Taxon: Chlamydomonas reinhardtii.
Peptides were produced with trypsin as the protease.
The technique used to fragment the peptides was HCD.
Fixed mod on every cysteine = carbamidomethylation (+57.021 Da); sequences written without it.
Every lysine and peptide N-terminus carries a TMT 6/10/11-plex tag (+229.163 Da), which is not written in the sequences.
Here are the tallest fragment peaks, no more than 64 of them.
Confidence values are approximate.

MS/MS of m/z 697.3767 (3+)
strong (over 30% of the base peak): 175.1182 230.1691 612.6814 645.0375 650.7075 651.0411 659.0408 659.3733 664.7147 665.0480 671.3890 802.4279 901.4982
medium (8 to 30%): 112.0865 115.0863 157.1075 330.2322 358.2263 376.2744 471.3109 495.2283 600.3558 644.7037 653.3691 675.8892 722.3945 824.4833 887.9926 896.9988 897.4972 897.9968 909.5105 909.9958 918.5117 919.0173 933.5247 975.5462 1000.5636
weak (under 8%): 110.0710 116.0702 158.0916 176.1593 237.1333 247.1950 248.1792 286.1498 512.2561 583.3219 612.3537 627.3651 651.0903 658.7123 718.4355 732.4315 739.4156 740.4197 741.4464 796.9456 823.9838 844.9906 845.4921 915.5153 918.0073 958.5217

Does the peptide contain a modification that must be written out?
Yes, the peptide has phosphorylation on S12.

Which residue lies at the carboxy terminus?
R, that is, arginine.

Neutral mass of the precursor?
2089.108 Da; that is (m/z − 1.00728) times 3.

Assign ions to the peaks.
175.1182: y1 | 802.4279: b5 | 230.1691: cleaved tag | 671.3890: b4 | 901.4982: b6 | 664.7147: precursor-H3PO4^3 | 358.2263: b1 | 600.3558: b3 | 909.5105: b14-H3PO4^2 | 471.3109: b2 | 330.2322: a1 | 1000.5636: b7 | 675.8892: b10^2 | 112.0865: imm. R-NH3 | 157.1075: y1-H2O | 286.1498: y2-H2O | 627.3651: b9^2 | 158.0916: y1-NH3 | 845.4921: b13-H3PO4^2 isotope | 739.4156: y6-H3PO4 | 732.4315: b11^2 | 844.9906: b13-H3PO4^2 | 583.3219: b3-NH3

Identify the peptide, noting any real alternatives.
QLEAMVVPRPIS[+79.9663]RER
Confidence in the match: firm, 99%
Lower-ranked matches: none in contention

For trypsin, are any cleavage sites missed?
Uncut after R13; total 1.